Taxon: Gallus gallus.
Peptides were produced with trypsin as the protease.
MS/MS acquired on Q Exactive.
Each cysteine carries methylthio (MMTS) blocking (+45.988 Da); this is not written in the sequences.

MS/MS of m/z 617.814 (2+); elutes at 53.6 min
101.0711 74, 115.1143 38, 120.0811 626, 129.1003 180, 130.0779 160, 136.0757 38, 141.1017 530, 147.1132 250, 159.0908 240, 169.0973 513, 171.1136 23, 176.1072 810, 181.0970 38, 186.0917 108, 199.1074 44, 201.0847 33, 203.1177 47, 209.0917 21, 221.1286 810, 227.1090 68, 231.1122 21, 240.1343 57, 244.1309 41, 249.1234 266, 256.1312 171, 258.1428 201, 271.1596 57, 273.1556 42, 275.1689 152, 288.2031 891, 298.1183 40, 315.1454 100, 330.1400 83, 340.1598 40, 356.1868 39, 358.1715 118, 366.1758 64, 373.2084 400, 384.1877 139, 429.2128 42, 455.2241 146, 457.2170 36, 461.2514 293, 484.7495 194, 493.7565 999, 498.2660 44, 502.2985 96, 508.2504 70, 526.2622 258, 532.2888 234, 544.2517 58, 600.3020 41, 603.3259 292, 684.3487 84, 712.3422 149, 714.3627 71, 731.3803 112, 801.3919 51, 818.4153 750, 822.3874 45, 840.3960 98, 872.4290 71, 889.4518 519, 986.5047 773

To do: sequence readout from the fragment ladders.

For precursor m/z 617.814 and charge 2+: neutral mass 1233.613 Da.

y-ion ladder, read starting at the C-terminus, from H2O plus a proton (19.018):
y1 147.1132: +128.0954 = K
y2 275.1689: +128.0557 = Q
y3 461.2514: +186.0825 = W
y4 532.2888: +71.0374 = A
y5 603.3259: +71.0371 = A
y6 731.3803: +128.0544 = Q
y7 818.4153: +87.0350 = S
y8 889.4518: +71.0365 = A
y9 986.5047: +97.0529 = P
End of the y ladder to MH+: 248.12 = a gap (could be F + T, in either order)

Reading, N- to C-terminus: [gap 248.12]PASQAAWQK (unresolved stretches are given as masses).

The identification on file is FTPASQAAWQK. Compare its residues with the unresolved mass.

The gap of 248.12 is FT, calculated 248.116.
Its calculated mass is 1233.614 Da, and the precursor gives 1233.613.

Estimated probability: 0.99
Labelled peaks: [(147.1132, "y1 +K"), (275.1689, "y2 +Q"), (461.2514, "y3 +W"), (532.2888, "y4 +A"), (603.3259, "y5 +A"), (731.3803, "y6 +Q"), (818.4153, "y7 +S"), (889.4518, "y8 +A"), (986.5047, "y9 +P"), (493.7565, "y9++"), (249.1234, "b2 +FT"), (258.1428, "y2-NH3"), (714.3627, "y6-NH3"), (801.3919, "y7-NH3"), (872.4290, "y8-NH3"), (484.7495, "y9-H2O++"), (231.1122, "b2-H2O"), (221.1286, "a2"), (141.1017, "PA-CO internal"), (169.0973, "PA internal"), (171.1136, "TP-CO internal"), (181.0970, "TP-H2O internal"), (199.1074, "TP internal"), (256.1312, "PAS internal"), (315.1454, "WQ internal"), (358.1715, "ASQA internal"), (384.1877, "PASQ internal"), (455.2241, "PASQA internal"), (457.2170, "QAAW internal"), (526.2622, "PASQAA internal"), (101.0711, "imm. Q"), (120.0811, "imm. F"), (159.0908, "imm. W")]